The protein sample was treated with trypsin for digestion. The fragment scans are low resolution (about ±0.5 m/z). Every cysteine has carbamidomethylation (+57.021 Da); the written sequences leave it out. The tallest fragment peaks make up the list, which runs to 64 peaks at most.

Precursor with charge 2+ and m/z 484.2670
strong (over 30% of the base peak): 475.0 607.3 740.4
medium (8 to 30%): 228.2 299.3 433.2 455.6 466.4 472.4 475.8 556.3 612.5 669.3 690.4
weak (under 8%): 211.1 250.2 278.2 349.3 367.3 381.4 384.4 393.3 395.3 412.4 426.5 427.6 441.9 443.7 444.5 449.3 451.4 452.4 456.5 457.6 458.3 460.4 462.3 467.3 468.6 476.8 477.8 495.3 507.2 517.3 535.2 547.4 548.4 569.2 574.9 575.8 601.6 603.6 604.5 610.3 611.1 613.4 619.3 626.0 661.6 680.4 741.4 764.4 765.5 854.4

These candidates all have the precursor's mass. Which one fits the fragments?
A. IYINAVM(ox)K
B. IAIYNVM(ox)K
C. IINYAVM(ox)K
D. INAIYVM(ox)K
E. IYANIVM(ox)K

Final answer: D, INAIYVM(ox)K.

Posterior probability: 99%
Explained peaks: 211.1: b2-NH3, 228.2: b2, 299.3: b3, 393.3: y3, 395.3: b4-NH3, 412.4: b4, 475.0: prec-H2O 2+, 556.3: y4, 669.3: y5, 740.4: y6, 741.4: y6 M+1, 854.4: y7